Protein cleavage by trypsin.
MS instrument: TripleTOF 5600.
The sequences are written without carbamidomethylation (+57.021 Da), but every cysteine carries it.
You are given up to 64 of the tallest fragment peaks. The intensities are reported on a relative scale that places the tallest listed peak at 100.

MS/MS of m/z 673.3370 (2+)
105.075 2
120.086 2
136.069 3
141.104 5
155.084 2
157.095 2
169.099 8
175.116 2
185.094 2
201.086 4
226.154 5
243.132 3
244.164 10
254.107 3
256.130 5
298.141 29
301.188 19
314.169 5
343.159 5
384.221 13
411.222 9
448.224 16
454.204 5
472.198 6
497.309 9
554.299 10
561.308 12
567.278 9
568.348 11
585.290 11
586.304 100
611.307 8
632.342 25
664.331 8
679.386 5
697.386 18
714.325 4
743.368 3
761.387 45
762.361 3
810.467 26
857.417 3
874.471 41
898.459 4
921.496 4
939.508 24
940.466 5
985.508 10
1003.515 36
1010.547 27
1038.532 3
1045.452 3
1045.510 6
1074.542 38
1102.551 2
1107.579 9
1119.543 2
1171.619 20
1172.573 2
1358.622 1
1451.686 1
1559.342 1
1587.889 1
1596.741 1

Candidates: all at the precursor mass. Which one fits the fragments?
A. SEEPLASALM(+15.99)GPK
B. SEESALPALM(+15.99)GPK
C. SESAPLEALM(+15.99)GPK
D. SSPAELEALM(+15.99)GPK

D, sequence SSPAELEALM(+15.99)GPK. Ion types: b and y; matched: 7 for A, 7 for B, 11 for C and 16 for D.

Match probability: 99%
Ions assigned: 185.094 [internal-SP], 201.086 [internal-AE], 226.154 [y2-18], 244.164 [y2], 256.130 [internal-SPA], 298.141 [internal-PAE], 301.188 [y3], 314.169 [internal-AEL], 343.159 [b4], 411.222 [internal-PAEL], 448.224 [y4], 472.198 [b5], 497.309 [y5-64], 561.308 [y5], 567.278 [b6-18], 568.348 [y6-64], 585.290 [b6], 586.304 [y11^2], 611.307 [internal-PAELEA], 632.342 [y6], 664.331 [precursor-18^2], 697.386 [y7-64], 714.325 [b7], 743.368 [y7-18], 761.387 [y7], 810.467 [y8-64], 874.471 [y8], 898.459 [b9], 985.508 [y9-18], 1003.515 [y9], 1010.547 [y10-64], 1074.542 [y10], 1171.619 [y11]